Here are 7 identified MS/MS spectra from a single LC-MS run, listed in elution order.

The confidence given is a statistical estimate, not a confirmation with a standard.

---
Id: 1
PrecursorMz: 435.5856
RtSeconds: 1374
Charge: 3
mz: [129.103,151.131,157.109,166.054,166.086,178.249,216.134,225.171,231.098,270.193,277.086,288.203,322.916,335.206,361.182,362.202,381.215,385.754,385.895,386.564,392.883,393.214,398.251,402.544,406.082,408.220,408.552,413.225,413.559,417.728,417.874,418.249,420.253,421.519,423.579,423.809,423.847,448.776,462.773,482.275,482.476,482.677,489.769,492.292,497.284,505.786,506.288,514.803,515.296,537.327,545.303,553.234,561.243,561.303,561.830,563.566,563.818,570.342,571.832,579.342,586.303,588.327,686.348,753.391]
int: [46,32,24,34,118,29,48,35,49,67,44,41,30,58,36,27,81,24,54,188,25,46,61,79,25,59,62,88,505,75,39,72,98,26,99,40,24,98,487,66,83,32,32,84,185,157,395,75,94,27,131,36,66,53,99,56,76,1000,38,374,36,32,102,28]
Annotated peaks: 570.342 b9 2+, 462.773 b7 2+, 506.288 b8 2+, 497.284 b8-H2O 2+, 166.086 y1, 381.215 y3, 398.251 b6 2+, 537.327 b4-NH3, 157.109 b2 2+
Hits:
  RRQLIQESKF (confidence 0.99)
Modifications: none
Elemental formula: C57H97N19O16
Bond coverage: 5 of 9
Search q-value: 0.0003
Organism: Homo sapiens
Stretches of unproven order: Q3-Q6

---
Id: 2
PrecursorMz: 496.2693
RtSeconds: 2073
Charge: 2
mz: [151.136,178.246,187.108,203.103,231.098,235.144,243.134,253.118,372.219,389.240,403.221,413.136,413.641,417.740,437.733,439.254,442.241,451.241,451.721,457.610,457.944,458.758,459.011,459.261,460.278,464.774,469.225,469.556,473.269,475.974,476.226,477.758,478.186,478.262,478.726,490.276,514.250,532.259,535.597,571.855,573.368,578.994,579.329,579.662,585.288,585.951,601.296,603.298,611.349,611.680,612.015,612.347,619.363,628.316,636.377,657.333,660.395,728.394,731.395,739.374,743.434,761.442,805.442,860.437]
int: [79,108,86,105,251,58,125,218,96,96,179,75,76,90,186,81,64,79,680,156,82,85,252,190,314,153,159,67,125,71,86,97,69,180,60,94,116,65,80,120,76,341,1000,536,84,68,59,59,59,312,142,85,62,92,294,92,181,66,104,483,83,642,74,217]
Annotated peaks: 761.442 y7, 460.278 y4, 231.098 b2, 860.437 b8, 660.395 y6, 243.134 y2-H2O, 514.250 b5-H2O, 203.103 a2, 731.395 b7, 389.240 y3, 585.288 b6-H2O, 743.434 y7-H2O, 573.368 y5, 532.259 b5, 603.298 b6
Hits:
  TETSIAKEL (confidence 0.99)
Modifications: none
Elemental formula: C42H74N10O17
Bond coverage: 7 of 8
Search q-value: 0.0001
Organism: Homo sapiens
Stretches of unproven order: T1-E2

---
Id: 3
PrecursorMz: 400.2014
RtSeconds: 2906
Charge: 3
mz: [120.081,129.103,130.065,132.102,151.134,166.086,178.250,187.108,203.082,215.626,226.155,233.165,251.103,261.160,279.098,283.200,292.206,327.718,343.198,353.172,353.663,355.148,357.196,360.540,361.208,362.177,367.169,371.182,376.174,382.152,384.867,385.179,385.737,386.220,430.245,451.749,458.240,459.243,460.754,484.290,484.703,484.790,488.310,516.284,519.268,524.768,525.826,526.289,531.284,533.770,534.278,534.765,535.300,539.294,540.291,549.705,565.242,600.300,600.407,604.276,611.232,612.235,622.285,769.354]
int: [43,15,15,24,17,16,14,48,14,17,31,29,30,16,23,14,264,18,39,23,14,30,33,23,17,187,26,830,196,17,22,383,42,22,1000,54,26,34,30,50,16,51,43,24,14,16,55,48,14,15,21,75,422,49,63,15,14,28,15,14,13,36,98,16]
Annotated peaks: 430.245 y3, 385.179 b6 2+, 376.174 b6-H2O 2+, 622.285 b5, 451.749 y7-H2O 2+, 120.081 F immonium, 460.754 y7 2+, 251.103 a2, 279.098 b2, 215.626 y3 2+, 769.354 b6, 533.770 y8-NH3 2+, 604.276 b5-H2O
Hits:
  DYKNTFPKW (confidence 0.90)
Modifications: none
Elemental formula: C58H79N13O15
Bond coverage: 3 of 8
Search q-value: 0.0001
Organism: Homo sapiens
Stretches of unproven order: D1-Y2, K3-T5, P7-W9

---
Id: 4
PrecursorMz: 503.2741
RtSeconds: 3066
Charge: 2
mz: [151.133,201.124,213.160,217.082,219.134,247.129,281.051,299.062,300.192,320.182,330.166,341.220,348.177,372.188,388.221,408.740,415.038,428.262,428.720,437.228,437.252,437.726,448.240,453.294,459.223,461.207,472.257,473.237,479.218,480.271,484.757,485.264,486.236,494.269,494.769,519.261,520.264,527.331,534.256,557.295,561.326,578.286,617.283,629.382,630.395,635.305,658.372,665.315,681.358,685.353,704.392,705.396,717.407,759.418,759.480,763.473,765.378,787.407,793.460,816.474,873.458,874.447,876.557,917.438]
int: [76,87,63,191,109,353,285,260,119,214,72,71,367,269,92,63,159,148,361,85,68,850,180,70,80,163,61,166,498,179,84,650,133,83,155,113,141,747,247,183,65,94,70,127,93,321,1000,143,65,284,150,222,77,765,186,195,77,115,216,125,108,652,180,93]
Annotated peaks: 658.372 b6, 437.726 b8 2+, 759.418 b7, 527.331 b5, 874.447 b8, 479.218 y4, 348.177 y3, 428.720 b8-H2O 2+, 247.129 y2, 217.082 int. TD, 461.207 y4-H2O, 428.262 b4, 578.286 y5, 201.124 int. TV, 494.269 prec-H2O 2+, 330.166 y3-H2O
Hits:
  GRLTVMTDL (confidence 0.99)
Modifications: none
Elemental formula: C42H76N12O14S
Bond coverage: 5 of 8
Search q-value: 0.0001
Organism: Homo sapiens
Stretches of unproven order: G1-T4

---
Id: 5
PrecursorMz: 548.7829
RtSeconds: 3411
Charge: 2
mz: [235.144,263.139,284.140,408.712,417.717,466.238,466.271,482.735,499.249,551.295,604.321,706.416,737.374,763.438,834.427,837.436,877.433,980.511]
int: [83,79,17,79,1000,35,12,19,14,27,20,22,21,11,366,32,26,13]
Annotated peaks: 417.717 y6 2+, 834.427 y6, 235.144 a2, 263.139 b2, 408.712 y6-H2O 2+, 551.295 y4, 737.374 y5, 284.140 int. PW, 499.249 y7 2+
Hits:
  VYPWTQRF (confidence 0.99)
Modifications: none
Elemental formula: C54H73N13O12
Bond coverage: 4 of 7
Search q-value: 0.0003
Stretches of unproven order: T5-F8

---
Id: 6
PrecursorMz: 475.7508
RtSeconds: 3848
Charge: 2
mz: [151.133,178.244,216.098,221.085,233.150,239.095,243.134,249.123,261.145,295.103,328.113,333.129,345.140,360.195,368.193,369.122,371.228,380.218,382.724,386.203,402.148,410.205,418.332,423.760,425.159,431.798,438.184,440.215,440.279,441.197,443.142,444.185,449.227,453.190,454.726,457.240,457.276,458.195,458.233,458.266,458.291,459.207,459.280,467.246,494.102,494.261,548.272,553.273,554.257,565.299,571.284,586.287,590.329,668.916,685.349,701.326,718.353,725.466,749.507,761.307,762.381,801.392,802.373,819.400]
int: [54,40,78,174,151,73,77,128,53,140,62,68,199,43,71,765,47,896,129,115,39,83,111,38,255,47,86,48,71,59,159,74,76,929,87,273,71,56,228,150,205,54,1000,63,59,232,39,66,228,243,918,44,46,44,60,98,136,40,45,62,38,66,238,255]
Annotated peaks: 571.284 b6, 380.218 y3, 457.240 b5, 819.400 b8, 565.299 y5, 802.373 b8-NH3, 494.261 y4, 554.257 b6-NH3, 233.150 y2, 718.353 b7, 386.203 b4, 701.326 b7-NH3, 368.193 b4-H2O, 553.273 b6-H2O, 801.392 b8-H2O, 440.215 b5-NH3, 548.272 y5-NH3, 762.381 y7-H2O
Hits:
  GLSQANFTL (confidence 0.99)
Modifications: none
Elemental formula: C42H67N11O14
Bond coverage: 5 of 8
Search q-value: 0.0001
Stretches of unproven order: G1-Q4

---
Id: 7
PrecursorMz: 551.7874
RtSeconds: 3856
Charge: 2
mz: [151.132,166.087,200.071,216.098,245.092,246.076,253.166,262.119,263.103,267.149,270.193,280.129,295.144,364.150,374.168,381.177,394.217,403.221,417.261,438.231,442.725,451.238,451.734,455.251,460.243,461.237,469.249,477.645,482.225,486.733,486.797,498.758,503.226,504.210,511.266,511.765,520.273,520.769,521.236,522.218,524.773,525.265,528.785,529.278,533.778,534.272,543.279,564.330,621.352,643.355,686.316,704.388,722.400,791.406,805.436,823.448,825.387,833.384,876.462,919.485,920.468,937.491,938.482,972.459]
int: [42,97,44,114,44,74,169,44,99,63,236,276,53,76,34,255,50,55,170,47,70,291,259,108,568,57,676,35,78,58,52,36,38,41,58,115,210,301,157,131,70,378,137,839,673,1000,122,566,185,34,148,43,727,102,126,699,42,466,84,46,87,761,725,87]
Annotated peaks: 937.491 b8, 722.400 b6, 823.448 b7, 469.249 b8 2+, 460.243 b8-H2O 2+, 564.330 b4, 833.384 y7, 280.129 y2, 381.177 y3, 270.193 b2, 621.352 b5, 417.261 b3, 253.166 b2-NH3, 521.236 y5-H2O, 686.316 y6, 522.218 y5-NH3, 805.436 b7-H2O, 543.279 prec-NH3 2+, 216.098 int. TN, 263.103 y2-NH3, 166.087 y1, 972.459 y8-NH3, 920.468 b8-NH3, 482.225 y4, 364.150 y3-NH3, 267.149 int. FF-CO, 486.733 y8-NH3 2+, 403.221 b7-H2O 2+, 295.144 int. FF, 919.485 b8-H2O, 262.119 y2-H2O, 704.388 b6-H2O, 374.168 int. GTTN
Hits:
  IRFFGTTNF (confidence 0.99)
Modifications: none
Elemental formula: C53H75N13O13
Bond coverage: 7 of 8
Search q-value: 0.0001
Organism: Homo sapiens
Stretches of unproven order: I1-R2

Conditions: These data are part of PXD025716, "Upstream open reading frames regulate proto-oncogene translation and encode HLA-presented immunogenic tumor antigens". Sample source (organism): Homo sapiens. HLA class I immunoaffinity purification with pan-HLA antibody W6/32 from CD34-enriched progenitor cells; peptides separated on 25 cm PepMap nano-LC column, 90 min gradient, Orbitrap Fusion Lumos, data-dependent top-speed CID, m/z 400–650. Conditions of this sample: material: CD34-enriched hematopoietic progenitor cells from mobilized blood; clinical group: benign (no hematological malignancy); extract: HLA class I peptides (W6/32 immunoaffinity); method: nano-LC-MS/MS, Orbitrap Fusion Lumos, CID, positive. No digest: the peptides were measured without adding a protease. The spectra were recorded with CID fragmentation.